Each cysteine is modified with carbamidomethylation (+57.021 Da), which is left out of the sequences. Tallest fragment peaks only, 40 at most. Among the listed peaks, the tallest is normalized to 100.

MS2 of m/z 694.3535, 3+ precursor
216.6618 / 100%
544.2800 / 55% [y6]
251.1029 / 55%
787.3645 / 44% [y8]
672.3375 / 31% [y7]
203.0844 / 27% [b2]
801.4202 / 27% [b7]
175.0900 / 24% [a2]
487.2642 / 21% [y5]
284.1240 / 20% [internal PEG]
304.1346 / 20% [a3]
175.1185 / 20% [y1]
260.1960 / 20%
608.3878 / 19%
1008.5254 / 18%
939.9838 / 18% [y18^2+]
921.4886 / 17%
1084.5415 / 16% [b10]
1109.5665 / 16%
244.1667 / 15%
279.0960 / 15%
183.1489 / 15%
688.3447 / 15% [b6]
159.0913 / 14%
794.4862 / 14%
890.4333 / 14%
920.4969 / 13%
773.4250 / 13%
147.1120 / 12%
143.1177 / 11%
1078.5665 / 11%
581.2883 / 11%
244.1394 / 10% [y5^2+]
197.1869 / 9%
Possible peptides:
1) MAESLRIPEGPIDQGPASGR - fairly high
PTMs: none
Molecular formula: C87H145N27O30S
Error: +0.7 ppm
Share of listed intensity explained: 46%
Cleavages seen: 9 of 19
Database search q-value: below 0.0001
Protein match: Alpha-(1,6)-fucosyltransferase (FUT8, Q9N0W2)
Location: 63-82

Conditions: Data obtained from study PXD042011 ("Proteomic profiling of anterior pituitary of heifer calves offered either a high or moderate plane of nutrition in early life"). Source species: Bos taurus. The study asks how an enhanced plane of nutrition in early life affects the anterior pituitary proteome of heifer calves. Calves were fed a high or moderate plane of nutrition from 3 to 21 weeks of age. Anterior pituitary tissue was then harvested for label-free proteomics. Frozen pituitary tissue was bead-homogenised and the protein extracted, then digested with the PreOmics iST kit. Label-free LC-MS/MS used an M-Class UPLC coupled to a Q Exactive HF-X in random order. Proteins were quantified with MaxQuant. Sample conditions: material: anterior pituitary; time: 21 weeks of age. The peptides come from proteins digested with trypsin. Fragmentation: HCD.